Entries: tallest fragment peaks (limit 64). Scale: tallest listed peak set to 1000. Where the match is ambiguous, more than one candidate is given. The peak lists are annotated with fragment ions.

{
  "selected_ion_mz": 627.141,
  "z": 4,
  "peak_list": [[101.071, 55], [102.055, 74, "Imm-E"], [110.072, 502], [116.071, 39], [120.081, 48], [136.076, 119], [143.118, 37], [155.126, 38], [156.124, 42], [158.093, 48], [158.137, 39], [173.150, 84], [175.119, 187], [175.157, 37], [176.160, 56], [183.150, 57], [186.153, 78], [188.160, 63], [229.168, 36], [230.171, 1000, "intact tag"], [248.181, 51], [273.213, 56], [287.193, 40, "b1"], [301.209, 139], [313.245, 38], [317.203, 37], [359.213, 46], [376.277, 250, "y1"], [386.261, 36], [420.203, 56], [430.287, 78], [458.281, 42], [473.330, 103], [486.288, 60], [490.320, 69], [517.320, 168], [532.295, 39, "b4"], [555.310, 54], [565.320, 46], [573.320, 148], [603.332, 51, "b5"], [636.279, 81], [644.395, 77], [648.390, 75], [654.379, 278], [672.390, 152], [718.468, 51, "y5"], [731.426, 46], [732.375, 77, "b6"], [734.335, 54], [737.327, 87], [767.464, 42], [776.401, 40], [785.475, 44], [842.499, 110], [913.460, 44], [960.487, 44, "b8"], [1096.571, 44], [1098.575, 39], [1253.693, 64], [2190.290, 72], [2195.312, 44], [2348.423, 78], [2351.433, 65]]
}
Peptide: [+229.1629]-GSGTAEVELK[+229.1629]K[+229.1629]GATLK[+229.1629]
Probability: 0.90
PTMs: a TMT 6/10/11-plex tag on the N-terminus, a TMT 6/10/11-plex tag on K10, a TMT 6/10/11-plex tag on K11 and a TMT 6/10/11-plex tag on K16; Calculated mass: 2504.5349 Da; Matched intensity: 27%; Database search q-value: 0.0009; Protein's organism: Homo sapiens; Residues the ladder does not order: S2-T4, V7-E8, L9-K11, G12-L15

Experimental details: The sample was obtained from Homo sapiens. Sample details: strain: iPSC line with NKX2-1 GFP and SFTPC tdTomato reporters; material: iPSC-derived alveolar epithelial type 2 cells; genotype: doxycycline-inducible KRAS G12D in AAVS1; extract: whole proteome; tmt mix: doxycycline vs vehicle. Digest: trypsin. Acquisition instrument: Q Exactive HF-X. These are deconvoluted peaks, so an ion of higher charge, the precursor included, can appear at its 1+ m/z.